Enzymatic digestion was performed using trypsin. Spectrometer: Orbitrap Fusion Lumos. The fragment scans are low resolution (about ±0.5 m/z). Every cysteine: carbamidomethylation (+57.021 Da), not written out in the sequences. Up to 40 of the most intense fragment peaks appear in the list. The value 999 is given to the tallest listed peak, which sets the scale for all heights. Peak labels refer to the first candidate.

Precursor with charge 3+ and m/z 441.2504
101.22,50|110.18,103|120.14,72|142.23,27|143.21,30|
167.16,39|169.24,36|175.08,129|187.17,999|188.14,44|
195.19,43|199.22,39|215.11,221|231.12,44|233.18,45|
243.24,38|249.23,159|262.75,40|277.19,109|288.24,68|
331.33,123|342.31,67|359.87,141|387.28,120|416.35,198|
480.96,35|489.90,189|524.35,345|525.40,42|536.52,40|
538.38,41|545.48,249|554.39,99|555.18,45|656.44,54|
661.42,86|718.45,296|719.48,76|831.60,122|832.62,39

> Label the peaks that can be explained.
{"imm. H": 110.18, "imm. F": 120.14, "y1+": 175.08, "a2+": 187.17, "b2+": 215.11, "y4++": 262.75, "y2+": 288.24, "y5++ or b6++": 331.33, "y6++": 359.87, "y3+": 387.28, "y7++": 416.35, "y8++": 489.90, "y4+": 524.35, "y4+ iso1": 525.40, "y9-H2O++": 545.48, "y9++": 554.39, "y5+ or b6+": 661.42, "y6+": 718.45, "y6+ iso1": 719.48, "y7+": 831.60, "y7+ iso1": 832.62}

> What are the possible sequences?
TLEFLGHHVIR
Est. probability: 99%

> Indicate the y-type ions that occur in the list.
y1, y2, y3, y4, y6, y7, y8 and y9.

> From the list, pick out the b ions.
b2.

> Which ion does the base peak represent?
Peak at m/z 187.17, assigned a2+: the first 2 residues (TL), charge 1+, minus CO.